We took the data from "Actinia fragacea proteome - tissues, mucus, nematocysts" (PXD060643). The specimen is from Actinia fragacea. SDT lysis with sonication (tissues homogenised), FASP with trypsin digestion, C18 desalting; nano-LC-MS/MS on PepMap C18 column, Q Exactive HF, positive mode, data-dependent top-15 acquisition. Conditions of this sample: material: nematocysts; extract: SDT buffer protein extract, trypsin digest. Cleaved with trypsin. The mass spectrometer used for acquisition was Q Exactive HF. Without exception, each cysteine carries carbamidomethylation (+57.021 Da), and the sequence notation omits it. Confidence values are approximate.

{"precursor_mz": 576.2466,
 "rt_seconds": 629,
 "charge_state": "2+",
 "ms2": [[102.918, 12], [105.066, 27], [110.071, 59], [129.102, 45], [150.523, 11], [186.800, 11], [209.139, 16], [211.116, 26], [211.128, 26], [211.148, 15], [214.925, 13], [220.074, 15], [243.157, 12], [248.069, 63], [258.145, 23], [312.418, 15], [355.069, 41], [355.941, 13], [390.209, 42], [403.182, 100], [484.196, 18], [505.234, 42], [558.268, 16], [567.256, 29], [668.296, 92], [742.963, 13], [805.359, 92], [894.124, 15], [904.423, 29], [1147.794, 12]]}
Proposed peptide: SCVHYDASGR
Certainty: 99%
Intensity explained: 58%
Cleavages seen: 5 of 9
Protein match: THO complex subunit 4-like (LOC116299518, A0A6P8I7P6)
Neutral mass: 1150.479 Da
Residues the ladder does not order: S1-C2, A7-R10
Annotated peaks: 110.071 imm H, 220.074 a(2), 248.069 b(2), 390.209 y(4), 403.182 y(7)^2+, 484.196 b(4), 505.234 y(5), 668.296 y(6), 805.359 y(7), 904.423 y(8)